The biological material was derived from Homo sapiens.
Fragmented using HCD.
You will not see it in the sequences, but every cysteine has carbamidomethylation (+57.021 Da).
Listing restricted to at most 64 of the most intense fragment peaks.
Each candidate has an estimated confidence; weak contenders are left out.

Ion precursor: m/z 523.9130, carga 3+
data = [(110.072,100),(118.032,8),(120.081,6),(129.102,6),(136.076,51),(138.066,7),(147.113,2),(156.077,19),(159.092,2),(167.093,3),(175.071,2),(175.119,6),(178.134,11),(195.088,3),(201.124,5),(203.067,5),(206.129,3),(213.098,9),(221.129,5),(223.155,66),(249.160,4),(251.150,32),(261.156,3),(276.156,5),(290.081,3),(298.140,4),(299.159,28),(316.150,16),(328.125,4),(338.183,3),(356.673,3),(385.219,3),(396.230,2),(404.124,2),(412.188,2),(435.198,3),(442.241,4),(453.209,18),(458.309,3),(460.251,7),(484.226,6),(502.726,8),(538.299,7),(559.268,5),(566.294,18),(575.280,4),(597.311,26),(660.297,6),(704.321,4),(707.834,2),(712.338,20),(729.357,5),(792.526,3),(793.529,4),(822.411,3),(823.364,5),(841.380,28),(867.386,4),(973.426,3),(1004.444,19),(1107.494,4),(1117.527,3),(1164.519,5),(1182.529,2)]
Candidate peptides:
- HISDLYEDLRDGH (prob. 99%)
Mods: none
Precursor mass error: -3.0 ppm
Share of listed intensity explained: 83%
Cleavages seen: 11 of 12
Source protein: Plectin (PLEC, Q15149)
Neutral mass: 1568.717 Da
Identified fragments: 110.072 [imm(H)], 223.155 [a2], 136.076 [imm(Y)], 251.150 [b2], 299.159 [y5²⁺], 841.380 [y7], 597.311 [y5], 712.338 [y6], 1004.444 [y8], 156.077 [y1], 453.209 [b4], 566.294 [b5], 316.150 [internal ISD], 213.098 [y2], 502.726 [y8²⁺], 138.066 [y1-H2O], 538.299 [a5], 660.297 [y11²⁺], 484.226 [y4], 203.067 [internal SD], 201.124 [internal IS], 823.364 [y7-H2O], 729.357 [b6], 559.268 [y9²⁺], 328.125 [y3], 442.241 [internal LRDG], 298.140 [internal ISD-H2O], 973.426 [b8], 1117.527 [y9], 385.219 [internal DLR], 338.183 [b3], 356.673 [y6²⁺], 195.088 [y2-H2O], 435.198 [b4-H2O], 412.188 [y7-H2O²⁺], 707.834 [b12²⁺], 175.071 [internal SD-CO]